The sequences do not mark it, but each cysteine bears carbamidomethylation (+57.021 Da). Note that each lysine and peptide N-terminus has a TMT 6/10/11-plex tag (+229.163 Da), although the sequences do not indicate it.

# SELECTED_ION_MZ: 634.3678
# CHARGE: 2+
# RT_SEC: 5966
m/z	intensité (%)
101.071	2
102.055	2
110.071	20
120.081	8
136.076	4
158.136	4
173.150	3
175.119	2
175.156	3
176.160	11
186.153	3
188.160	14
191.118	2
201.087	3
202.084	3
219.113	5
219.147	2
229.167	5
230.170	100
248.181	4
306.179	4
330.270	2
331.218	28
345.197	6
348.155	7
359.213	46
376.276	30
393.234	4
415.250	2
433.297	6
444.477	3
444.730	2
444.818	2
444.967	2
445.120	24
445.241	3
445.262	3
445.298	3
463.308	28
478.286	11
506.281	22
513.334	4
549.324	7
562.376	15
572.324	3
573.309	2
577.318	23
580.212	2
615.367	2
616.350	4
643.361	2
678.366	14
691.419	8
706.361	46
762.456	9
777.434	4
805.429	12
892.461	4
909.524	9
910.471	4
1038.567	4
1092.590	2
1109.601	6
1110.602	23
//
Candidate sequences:
* EFAEVSK (0.99)
Monoisotopic mass: 1266.7225 Da
Mass error: -1.2 ppm
Explained intensity: 69%
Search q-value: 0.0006
Protein match: Albumin (ALB, P02768)
Position in protein: 251-257
Precursor neutral mass: 1266.721 Da
Peptide ends: one end was not made by the enzyme
Order taken from the database: none
Labelled peaks:
376.276 → y1
463.308 → y2
562.376 → y3
691.419 → y4
762.456 → y5
909.524 → y6
359.213 → b1
506.281 → b2
577.318 → b3
706.361 → b4
805.429 → b5
892.461 → b6
445.298 → y2-H2O
331.218 → a1
478.286 → a2
549.324 → a3
678.366 → a4
777.434 → a5
191.118 → int. FA-CO
201.087 → int. AE
219.113 → int. FA
348.155 → int. FAE
102.055 → Imm-E
120.081 → Imm-F
230.170 → tag ion

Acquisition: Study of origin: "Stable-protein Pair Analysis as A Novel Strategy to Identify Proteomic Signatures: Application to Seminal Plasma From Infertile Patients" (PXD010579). Sample source (organism): Homo sapiens. Cell-free seminal plasma; reduction with TCEP, alkylation with IAA, acetone precipitation, trypsin digestion; TMT 10-plex labelling, C18 clean-up; nano-LC C18 320 min gradient on LTQ-Orbitrap Velos, positive mode, top-50 HCD MS2. Sample conditions: material: seminal plasma. The protein sample was treated with trypsin for digestion. Spectra from LTQ Orbitrap Velos, fragmentation method HCD.